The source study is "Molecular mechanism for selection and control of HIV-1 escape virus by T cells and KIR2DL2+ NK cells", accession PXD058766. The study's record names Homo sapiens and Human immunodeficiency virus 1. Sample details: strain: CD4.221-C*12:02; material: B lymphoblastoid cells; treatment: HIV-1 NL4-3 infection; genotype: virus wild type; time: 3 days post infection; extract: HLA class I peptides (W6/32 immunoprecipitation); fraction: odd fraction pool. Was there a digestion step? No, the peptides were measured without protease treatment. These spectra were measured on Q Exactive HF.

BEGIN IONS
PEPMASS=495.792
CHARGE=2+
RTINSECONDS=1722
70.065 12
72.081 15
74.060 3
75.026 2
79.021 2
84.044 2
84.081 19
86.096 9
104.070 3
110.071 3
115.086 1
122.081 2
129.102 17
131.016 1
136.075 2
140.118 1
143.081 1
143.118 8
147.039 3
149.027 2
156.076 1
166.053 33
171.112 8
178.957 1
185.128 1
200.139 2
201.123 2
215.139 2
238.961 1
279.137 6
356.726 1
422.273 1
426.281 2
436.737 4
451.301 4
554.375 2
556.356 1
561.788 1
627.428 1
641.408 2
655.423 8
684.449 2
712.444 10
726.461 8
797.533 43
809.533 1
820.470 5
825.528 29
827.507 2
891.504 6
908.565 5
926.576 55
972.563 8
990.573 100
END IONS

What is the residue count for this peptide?
Peptide length = 9 residues.

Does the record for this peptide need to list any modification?
Yes. The peptide carries the following: oxidation on M9.

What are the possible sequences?
VAVRKSAIM(+15.99) (confidence 99%)

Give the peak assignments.
166.053: y1; 279.137: y2; 820.470: y7; 891.504: y8; 171.112: b2; 426.281: b4; 554.375: b5; 641.408: b6; 712.444: b7; 356.726: b7(2+); 825.528: b8; 215.139: y2-CH4SO; 827.507: y8-CH4SO; 143.118: a2; 684.449: a7; 797.533: a8; 990.573: precursor; 72.081: V immonium; 84.081: K-NH3 immonium; 86.096: L/I immonium